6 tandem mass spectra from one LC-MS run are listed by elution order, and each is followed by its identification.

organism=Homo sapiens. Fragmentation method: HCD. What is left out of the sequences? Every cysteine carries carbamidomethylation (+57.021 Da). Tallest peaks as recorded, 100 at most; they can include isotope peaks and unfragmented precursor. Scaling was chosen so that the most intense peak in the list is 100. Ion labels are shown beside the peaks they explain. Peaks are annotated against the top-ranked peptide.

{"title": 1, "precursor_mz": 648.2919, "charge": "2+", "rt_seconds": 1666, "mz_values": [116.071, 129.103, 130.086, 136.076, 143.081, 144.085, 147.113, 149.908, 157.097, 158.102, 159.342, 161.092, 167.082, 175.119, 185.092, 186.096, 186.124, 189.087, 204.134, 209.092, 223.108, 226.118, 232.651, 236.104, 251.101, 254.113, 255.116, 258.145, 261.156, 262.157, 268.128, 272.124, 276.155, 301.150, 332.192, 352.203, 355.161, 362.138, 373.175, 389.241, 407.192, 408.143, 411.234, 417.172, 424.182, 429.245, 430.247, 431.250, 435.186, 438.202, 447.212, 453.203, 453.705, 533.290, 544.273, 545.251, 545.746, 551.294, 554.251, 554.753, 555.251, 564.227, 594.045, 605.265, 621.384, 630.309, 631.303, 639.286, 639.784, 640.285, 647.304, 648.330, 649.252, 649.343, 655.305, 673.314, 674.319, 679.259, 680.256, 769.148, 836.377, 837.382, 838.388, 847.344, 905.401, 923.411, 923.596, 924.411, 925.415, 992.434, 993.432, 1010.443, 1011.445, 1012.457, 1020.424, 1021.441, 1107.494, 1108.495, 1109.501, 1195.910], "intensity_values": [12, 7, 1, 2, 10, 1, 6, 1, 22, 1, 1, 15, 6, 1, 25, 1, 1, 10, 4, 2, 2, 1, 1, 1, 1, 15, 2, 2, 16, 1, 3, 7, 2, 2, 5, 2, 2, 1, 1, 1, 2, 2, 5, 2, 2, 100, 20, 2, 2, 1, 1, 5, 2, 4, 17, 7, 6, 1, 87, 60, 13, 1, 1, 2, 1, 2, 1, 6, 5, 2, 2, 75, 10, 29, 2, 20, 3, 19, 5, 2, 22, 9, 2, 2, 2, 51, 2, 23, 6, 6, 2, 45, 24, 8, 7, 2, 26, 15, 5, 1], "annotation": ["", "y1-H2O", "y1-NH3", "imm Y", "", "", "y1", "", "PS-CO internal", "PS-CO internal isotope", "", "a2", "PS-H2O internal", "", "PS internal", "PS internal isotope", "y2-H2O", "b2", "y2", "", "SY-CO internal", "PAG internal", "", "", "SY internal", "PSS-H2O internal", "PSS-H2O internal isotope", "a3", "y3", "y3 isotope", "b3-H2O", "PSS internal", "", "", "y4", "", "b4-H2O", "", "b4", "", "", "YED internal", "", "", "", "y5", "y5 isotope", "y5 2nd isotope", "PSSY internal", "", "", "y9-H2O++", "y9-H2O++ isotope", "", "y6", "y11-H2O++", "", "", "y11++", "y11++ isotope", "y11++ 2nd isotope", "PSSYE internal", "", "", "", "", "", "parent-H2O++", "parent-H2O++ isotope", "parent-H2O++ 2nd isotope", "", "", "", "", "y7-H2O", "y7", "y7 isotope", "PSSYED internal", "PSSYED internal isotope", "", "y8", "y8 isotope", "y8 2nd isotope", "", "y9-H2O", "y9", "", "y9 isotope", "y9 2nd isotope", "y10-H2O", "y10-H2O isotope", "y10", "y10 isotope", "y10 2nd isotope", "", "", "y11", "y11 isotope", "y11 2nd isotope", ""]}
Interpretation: STPSSYEDPAGGK [0.99]

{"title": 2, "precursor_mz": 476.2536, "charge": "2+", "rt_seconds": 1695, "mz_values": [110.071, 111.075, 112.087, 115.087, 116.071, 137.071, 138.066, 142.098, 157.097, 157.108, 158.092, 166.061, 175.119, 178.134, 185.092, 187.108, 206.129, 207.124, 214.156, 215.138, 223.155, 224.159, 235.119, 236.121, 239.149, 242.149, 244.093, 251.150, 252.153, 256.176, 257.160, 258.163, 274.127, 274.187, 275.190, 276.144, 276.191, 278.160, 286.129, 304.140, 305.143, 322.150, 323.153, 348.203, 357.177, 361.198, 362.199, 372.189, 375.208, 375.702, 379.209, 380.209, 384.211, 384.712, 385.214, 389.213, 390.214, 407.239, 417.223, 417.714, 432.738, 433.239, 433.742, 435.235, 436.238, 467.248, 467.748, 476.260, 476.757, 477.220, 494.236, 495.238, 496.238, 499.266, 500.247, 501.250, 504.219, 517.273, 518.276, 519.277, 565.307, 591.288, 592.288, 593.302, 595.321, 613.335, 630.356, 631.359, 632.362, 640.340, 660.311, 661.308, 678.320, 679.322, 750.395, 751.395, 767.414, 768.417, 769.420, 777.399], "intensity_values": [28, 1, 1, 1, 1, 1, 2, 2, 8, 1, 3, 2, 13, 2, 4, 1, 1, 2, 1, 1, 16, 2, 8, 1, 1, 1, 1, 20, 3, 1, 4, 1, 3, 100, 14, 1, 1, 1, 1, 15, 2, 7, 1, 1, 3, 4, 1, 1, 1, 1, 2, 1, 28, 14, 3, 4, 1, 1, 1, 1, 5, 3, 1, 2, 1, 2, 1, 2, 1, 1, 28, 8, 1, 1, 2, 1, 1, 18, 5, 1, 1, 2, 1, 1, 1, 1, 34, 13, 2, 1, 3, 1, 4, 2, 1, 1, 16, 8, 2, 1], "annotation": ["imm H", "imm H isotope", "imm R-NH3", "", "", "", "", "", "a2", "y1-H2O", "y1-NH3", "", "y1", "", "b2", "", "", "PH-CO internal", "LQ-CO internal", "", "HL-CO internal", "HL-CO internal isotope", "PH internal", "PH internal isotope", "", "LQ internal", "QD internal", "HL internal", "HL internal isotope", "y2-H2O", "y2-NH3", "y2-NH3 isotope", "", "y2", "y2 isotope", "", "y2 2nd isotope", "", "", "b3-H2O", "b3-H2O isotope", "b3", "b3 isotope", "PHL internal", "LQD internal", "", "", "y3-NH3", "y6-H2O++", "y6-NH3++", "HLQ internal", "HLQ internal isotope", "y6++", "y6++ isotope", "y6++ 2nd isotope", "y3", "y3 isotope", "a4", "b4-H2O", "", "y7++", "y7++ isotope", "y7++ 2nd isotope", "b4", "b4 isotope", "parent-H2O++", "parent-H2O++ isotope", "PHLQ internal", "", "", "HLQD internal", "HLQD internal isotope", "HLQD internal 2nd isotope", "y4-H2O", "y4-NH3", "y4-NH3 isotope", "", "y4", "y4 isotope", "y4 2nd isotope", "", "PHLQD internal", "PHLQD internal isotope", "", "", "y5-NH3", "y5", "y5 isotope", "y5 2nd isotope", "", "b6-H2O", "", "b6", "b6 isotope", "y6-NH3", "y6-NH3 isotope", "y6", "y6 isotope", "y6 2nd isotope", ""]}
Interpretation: SPHLQDVR [0.99]

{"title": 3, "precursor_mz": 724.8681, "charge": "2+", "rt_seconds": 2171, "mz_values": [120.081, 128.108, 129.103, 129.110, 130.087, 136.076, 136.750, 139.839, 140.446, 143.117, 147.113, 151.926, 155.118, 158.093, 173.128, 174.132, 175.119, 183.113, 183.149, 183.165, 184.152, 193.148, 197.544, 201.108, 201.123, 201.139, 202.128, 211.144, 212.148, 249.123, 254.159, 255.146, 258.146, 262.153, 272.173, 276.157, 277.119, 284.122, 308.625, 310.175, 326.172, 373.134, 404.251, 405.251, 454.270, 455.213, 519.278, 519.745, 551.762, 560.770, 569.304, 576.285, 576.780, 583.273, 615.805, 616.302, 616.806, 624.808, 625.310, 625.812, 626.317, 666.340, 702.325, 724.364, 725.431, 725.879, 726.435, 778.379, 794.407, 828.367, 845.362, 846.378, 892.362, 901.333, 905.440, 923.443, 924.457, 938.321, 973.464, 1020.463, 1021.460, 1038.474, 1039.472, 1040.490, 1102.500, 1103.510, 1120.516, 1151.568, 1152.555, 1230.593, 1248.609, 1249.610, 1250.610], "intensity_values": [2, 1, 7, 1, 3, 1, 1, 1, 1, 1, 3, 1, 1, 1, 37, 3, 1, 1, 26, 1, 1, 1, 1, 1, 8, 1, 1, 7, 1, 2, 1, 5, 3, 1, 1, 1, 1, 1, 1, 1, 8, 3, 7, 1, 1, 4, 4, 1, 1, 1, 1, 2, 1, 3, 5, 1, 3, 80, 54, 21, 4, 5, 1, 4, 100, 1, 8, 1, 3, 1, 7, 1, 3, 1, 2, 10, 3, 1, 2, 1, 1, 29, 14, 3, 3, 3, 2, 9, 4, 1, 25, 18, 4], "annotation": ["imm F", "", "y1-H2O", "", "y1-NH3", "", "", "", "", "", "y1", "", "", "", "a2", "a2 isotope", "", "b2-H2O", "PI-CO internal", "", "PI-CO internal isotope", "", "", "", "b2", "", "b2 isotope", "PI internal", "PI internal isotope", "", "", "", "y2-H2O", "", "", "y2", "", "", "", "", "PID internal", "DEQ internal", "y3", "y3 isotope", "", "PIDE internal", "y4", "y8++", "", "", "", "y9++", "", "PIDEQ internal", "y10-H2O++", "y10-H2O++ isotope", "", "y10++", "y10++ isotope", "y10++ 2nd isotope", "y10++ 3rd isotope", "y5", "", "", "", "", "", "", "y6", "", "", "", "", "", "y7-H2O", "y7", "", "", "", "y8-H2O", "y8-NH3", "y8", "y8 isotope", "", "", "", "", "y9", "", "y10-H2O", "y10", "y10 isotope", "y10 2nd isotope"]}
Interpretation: TVPIDEQFDKEK [0.99]

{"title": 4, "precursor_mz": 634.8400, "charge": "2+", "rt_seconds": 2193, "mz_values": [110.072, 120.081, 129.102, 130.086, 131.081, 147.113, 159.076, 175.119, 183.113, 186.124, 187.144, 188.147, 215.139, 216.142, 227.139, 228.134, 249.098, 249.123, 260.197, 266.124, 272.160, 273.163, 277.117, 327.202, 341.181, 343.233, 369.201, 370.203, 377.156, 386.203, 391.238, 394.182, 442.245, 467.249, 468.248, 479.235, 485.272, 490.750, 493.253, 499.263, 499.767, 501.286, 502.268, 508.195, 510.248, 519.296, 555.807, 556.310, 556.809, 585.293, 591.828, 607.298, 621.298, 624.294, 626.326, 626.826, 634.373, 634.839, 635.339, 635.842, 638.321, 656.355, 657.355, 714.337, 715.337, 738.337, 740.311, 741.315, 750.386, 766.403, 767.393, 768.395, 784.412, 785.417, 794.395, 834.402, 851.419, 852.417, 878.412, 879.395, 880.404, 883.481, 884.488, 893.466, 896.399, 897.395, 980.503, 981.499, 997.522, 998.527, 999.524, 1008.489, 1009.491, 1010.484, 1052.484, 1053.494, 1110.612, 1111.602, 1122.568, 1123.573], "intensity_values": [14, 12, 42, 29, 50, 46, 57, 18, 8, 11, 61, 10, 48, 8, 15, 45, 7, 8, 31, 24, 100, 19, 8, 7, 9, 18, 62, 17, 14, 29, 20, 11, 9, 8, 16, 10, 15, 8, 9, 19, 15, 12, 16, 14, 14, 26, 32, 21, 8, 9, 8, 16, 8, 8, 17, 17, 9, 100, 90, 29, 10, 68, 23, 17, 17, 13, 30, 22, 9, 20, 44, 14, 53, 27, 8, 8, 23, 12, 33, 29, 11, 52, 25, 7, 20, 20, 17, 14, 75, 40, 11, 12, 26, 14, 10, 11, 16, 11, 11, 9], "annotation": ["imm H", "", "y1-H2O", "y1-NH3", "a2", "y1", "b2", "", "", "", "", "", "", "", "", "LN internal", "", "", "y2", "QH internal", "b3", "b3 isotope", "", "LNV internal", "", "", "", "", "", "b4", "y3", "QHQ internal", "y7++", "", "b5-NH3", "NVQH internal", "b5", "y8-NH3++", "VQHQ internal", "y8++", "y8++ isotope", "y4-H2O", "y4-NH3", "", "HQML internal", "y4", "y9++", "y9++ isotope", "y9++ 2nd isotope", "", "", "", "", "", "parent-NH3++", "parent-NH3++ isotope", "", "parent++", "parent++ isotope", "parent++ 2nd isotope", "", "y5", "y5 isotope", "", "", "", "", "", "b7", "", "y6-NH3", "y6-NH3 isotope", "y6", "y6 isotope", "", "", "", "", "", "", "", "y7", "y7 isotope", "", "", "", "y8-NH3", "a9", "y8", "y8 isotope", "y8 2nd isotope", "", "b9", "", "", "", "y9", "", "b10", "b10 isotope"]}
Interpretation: SALNVQHQMLK [0.99]

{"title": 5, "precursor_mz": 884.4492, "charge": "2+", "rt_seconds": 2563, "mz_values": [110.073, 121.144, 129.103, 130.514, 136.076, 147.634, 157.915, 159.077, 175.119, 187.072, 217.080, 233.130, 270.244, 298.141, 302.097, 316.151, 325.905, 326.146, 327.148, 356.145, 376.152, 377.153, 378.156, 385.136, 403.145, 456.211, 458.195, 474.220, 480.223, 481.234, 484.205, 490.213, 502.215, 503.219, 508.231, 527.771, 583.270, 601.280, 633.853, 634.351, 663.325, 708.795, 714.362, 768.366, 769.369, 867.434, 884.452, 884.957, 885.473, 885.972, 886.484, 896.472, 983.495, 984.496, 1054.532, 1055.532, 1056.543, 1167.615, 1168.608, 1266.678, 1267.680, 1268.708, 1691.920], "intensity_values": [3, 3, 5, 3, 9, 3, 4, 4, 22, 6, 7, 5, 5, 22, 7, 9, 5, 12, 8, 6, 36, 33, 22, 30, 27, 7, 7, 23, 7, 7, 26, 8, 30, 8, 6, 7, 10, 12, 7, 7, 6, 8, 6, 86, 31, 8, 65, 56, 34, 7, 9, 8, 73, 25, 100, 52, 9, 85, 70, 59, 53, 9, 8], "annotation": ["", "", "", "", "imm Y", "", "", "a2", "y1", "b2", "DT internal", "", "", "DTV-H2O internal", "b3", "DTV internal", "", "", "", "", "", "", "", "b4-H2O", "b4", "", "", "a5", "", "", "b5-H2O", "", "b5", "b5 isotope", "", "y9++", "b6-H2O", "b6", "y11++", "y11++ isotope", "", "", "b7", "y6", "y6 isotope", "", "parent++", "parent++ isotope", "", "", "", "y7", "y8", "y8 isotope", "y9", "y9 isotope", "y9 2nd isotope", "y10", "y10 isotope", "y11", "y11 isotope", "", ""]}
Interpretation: GEDTVVIASKPYAFDR [0.99]

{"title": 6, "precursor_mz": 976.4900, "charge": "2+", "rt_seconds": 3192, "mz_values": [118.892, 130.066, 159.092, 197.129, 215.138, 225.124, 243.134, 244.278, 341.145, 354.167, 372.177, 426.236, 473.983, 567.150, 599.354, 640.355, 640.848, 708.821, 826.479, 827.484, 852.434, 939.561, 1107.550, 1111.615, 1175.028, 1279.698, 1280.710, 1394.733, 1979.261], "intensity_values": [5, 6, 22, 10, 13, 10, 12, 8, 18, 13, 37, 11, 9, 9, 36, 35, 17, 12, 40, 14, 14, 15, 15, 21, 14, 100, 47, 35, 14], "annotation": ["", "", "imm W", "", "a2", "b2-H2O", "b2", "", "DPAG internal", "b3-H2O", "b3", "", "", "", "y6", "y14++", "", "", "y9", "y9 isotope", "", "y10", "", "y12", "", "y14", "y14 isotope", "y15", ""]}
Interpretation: ELEWDPAGDIGGLGPLGQK [0.90]